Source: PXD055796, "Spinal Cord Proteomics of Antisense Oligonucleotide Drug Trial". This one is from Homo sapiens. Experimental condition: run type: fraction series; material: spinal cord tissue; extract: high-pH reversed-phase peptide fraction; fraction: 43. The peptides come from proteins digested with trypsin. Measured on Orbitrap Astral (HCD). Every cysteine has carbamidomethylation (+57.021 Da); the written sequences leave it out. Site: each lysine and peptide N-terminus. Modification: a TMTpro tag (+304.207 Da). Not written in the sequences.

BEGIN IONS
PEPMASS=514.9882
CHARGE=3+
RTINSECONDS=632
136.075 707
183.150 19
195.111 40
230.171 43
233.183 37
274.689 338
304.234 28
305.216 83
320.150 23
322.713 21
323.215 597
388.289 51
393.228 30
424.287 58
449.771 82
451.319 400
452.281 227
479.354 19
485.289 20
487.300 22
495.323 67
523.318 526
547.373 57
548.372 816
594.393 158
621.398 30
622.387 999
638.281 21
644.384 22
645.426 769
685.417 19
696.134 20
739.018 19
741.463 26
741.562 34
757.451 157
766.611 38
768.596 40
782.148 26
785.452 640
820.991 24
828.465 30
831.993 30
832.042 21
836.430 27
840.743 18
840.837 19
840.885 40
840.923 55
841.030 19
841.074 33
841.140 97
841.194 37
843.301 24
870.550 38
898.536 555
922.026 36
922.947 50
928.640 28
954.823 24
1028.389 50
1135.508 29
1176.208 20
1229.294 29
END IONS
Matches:
* FAVYLPPK | firm
Formula: C64[13C]14H121N11[15N]4O16
Cleavages seen: 7 of 7
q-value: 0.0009
Protein's organism: Homo sapiens
Neutral mass: 1541.943 Da
Marked peaks: 136.08 [immonium Y], 195.11 [int PP], 274.69 [y2^2], 305.22 [whole tag], 323.22 [y3^2], 424.29 [a1], 451.32 [y1], 452.28 [b1], 495.32 [a2], 523.32 [b2], 548.37 [y2], 594.39 [a3], 622.39 [b3], 645.43 [y3], 757.45 [a4], 785.45 [b4], 898.54 [b5]